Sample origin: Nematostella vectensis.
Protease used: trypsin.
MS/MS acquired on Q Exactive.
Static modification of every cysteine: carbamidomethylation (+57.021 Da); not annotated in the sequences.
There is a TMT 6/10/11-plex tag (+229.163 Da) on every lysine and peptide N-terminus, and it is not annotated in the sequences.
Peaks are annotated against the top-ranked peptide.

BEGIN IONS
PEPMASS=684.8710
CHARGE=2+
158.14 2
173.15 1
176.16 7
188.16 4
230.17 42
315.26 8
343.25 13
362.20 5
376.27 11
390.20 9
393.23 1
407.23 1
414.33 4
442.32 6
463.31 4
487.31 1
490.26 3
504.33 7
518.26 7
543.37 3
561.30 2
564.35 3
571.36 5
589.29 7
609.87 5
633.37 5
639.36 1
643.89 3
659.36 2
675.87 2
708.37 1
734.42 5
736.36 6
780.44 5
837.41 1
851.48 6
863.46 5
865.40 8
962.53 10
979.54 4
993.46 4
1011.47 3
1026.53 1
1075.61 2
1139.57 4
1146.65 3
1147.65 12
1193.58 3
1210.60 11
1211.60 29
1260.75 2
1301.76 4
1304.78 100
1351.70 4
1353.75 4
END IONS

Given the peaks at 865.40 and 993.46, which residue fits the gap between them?
The spacing of 128.06 matches glutamine (Q), whose residue mass is 128.06.

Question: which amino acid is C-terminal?
Residue: lysine (K).

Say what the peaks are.
376.27 -> y1, 504.33 -> y2, 633.37 -> y3, 780.44 -> y4, 851.48 -> y5, 979.54 -> y6, 390.20 -> b1, 518.26 -> b2, 589.29 -> b3, 736.36 -> b4, 865.40 -> b5, 993.46 -> b6, 487.31 -> y2-17, 362.20 -> a1, 490.26 -> a2, 561.30 -> a3, 708.37 -> a4, 837.41 -> a5, 230.17 -> tag ion

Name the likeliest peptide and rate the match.
CQAFEQK
Estimated confidence: 99%

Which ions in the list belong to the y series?
y1, y2, y3, y4, y5 and y6.

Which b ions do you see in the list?
b1, b2, b3, b4, b5 and b6.

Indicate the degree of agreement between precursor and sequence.
The m/z calculates to 684.8709, so the error is +0.1 ppm.

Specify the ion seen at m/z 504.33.
For m/z 504.33, the assignment is y2: the last 2 residues (QK), charge 1+.